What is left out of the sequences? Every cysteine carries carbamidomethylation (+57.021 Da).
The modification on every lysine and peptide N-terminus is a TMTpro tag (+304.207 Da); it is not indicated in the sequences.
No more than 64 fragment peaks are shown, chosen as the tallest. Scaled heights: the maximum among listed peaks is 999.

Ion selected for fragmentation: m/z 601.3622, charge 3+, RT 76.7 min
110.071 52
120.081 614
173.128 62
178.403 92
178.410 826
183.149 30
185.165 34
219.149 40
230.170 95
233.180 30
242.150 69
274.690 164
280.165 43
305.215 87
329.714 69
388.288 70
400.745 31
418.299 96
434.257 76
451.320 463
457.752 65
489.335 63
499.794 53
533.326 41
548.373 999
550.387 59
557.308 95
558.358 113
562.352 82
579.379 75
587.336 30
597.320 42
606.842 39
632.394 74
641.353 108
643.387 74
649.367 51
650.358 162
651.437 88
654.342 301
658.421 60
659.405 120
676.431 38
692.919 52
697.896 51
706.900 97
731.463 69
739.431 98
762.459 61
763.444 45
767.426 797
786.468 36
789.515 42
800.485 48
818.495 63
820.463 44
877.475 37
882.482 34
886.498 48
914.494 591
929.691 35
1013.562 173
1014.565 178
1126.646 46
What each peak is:
imm. F	120.081
int LQ	242.150
y2++	274.690
whole tag	305.215
b1	434.257
y1	451.320
y2	548.373
b2	597.320
b3	654.342
y3-H2O	658.421
y3-NH3	659.405
y3	676.431
a4	739.431
b4	767.426
y4	789.515
a5	886.498
b5	914.494
b6	1013.562
b6 iso1	1014.565
b7	1126.646
First choice: EYGIFVLQPK (secure)
Modifications: only the fixed ones
Elemental formula: C74[13C]14H138N14[15N]4O21
Share of listed intensity explained: 59%
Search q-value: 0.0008
Protein's organism: Homo sapiens

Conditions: Taxonomy: Homo sapiens. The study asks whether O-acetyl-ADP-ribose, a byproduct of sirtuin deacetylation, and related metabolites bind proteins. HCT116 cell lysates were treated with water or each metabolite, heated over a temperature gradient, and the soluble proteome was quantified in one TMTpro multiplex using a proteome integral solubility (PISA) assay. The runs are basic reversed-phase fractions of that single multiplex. Sample details: strain: HCT116; material: cell lysate; extract: soluble fraction after 48-58 °C heat gradient; multiplexed treatments: water control, O-acetyl-ADP-ribose, ADP-ribose, nicotinamide, NAD, AMP (1 mM each). Enzyme: trypsin. Run on Orbitrap Fusion Lumos, fragmented with HCD.